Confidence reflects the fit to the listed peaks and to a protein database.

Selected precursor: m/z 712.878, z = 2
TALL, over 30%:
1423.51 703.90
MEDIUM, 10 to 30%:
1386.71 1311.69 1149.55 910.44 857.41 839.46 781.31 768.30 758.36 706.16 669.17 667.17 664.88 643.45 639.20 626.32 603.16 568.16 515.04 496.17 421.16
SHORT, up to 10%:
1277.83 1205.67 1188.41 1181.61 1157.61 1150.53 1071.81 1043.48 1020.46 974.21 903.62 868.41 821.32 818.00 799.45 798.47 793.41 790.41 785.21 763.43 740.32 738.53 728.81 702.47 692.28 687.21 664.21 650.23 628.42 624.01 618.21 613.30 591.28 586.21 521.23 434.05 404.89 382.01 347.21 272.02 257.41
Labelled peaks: {"y4": 568.16, "b7": 586.21, "y5-17": 650.23, "y5": 667.17, "b8": 687.21, "parent-18^2+": 703.90, "b9-18": 740.32, "b9": 758.36, "y7-18": 821.32, "y7 or b10-18": 839.46, "b10": 857.41, "y8": 910.44, "b11": 1020.46, "b12": 1149.55, "b12 13C": 1150.53}
Possible identities:
#1 GGISSIATAVYEKE | secure
PTMs: none; Matched intensity: 31%; Bonds covered: 7 of 13; Protein: NADPH-dependent 7-cyano-7-deazaguanine reductase (queF, K0NBN6); Species: Desulfobacula toluolica; Precursor neutral mass: 1423.741 Da; Order taken from the database: G1-I6, K13-E14

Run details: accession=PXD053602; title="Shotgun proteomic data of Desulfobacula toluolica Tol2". The sample was taken from Desulfobacula toluolica Tol2. Sample details: strain: Tol2; material: cells. Protease for the digest: trypsin. MS/MS acquired on Bruker Daltonics amaZon series. Fragments were measured at unit resolution, so match them within 0.5 m/z.